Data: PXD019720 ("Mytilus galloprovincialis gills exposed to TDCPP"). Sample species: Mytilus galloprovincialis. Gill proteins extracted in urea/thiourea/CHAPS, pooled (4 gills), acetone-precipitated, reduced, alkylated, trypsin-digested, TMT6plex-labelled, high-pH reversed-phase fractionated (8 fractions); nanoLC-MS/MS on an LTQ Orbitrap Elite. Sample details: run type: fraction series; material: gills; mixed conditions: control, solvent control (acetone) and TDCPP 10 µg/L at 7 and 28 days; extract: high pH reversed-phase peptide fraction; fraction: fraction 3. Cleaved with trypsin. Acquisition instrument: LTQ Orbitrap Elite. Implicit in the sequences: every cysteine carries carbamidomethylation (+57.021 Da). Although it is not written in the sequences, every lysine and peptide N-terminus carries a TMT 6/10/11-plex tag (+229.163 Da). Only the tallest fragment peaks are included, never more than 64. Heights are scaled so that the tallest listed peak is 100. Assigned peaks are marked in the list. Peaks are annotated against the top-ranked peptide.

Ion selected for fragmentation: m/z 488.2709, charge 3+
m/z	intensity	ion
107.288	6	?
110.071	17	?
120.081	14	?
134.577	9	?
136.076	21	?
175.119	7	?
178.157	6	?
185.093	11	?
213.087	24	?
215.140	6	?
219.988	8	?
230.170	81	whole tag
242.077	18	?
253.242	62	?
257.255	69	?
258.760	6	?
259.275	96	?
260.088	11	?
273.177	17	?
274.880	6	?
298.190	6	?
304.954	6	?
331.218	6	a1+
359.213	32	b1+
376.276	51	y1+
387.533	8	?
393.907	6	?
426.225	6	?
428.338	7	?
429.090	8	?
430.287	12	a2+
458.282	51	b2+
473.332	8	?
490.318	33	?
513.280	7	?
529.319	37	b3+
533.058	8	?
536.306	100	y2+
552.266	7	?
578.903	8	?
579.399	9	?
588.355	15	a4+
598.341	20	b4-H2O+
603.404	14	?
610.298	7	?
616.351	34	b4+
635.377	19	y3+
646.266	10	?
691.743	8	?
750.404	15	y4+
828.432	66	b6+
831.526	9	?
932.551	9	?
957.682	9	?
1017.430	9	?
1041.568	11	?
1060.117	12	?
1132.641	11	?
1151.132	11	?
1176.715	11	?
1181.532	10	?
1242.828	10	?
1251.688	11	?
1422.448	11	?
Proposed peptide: EVASPDVCK, 99%
Mods: only the fixed ones; Formula: C57[13C]8H109N13[15N]2O20S; Bond coverage: 8 of 8; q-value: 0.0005; Precursor neutral mass: 1461.791 Da